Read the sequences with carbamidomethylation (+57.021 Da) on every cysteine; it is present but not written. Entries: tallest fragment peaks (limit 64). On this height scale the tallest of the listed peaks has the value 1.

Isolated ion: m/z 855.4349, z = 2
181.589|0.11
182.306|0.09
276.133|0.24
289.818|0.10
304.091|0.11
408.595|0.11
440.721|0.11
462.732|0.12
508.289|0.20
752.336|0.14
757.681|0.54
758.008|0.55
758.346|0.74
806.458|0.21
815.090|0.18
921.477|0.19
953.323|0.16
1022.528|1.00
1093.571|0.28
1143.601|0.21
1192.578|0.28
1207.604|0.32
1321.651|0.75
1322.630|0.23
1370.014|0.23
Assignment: AFGLNNATDGQIVAYR - almost certain, 99%
Chemical formula: C75H116N22O24
Mass error: +1.1 ppm
Intensity explained: 44%
Bond coverage: 8 of 15
Neutral mass: 1708.855 Da
Residues the ladder does not order: A1-G3, G10-I12, V13-R16
Peak identities:
m/z 1022.528: y9
m/z 1321.651: y12
m/z 1207.604: y11
m/z 1093.571: y10
m/z 276.133: b3
m/z 806.458: y7
m/z 508.289: y4
m/z 921.477: y8

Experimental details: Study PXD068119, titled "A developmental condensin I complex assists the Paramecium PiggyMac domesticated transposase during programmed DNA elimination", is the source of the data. In terms of species, the sample is from Paramecium tetraurelia. Proteins were cut into peptides with trypsin. Analysis was carried out on timsTOF Pro 2.